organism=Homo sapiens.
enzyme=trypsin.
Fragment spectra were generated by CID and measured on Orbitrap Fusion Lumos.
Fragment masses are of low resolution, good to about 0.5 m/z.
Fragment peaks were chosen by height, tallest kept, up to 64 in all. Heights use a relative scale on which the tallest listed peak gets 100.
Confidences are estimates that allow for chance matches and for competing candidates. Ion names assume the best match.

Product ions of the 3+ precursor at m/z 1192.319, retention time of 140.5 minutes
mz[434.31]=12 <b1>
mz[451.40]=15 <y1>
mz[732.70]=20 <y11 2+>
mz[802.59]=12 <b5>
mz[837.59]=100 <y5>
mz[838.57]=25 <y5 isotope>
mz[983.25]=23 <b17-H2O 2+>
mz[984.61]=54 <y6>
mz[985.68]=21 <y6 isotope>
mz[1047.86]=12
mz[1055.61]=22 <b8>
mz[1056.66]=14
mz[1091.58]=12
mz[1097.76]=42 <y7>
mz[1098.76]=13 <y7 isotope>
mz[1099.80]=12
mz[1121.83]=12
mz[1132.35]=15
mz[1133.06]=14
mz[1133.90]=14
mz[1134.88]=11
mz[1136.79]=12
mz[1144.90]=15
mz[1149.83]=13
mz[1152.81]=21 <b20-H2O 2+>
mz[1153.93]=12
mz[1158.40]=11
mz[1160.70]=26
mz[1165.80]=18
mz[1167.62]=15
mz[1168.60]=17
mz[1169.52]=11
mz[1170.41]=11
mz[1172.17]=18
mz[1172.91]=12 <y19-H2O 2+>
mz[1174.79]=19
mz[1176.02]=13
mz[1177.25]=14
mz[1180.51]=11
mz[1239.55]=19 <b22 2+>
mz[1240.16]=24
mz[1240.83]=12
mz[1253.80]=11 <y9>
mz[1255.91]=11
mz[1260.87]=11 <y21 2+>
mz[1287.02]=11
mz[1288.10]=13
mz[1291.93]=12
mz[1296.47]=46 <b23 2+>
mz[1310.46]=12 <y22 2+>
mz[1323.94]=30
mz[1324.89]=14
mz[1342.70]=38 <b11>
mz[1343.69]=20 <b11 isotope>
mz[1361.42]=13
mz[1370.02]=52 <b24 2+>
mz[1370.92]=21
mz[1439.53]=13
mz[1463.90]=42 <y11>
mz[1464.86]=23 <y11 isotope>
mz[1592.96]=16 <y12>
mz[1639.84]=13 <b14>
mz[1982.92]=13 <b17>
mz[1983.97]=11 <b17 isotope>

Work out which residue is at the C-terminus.
Lysine, written K.

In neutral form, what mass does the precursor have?
Mass (neutral) 3573.935 Da, computed as (m/z − 1.00728) × 3.

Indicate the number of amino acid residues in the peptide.
The peptide is 29 residues long.

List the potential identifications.
[+304.2071]-EPEAAGPVGTEPTVETLEPLGVLFPSTTK[+304.2071] (high, 99%)